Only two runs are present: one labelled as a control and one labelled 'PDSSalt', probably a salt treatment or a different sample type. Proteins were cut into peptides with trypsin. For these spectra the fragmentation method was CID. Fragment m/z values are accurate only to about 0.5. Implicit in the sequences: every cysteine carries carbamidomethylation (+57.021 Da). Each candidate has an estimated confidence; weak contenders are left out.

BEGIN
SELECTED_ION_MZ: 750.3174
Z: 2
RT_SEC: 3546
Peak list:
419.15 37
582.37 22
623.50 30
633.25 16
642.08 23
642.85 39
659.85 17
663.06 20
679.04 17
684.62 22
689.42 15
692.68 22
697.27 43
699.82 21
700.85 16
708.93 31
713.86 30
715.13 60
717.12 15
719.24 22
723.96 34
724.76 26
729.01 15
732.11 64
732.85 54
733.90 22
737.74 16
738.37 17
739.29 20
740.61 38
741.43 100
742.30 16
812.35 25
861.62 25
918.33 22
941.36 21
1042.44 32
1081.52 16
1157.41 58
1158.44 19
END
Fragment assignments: {"419.15": "y3", "582.37": "y4", "697.27": "y5", "741.43": "parent-H2O^2+", "812.35": "y6", "918.33": "b9", "941.36": "y7", "1042.44": "y8", "1081.52": "b10", "1157.41": "y9", "1158.44": "y9 M+1"}
Leading candidate: N(+0.98)GGIDTEDDYPFR (confidence 95%)
Mods: deamidation on N1; Theoretical neutral mass: 1498.6212 Da; Precursor error: -0.6 ppm; Observed mass: 1498.620 Da; Order not fixed by the main ion series: N1-I4, P11-R13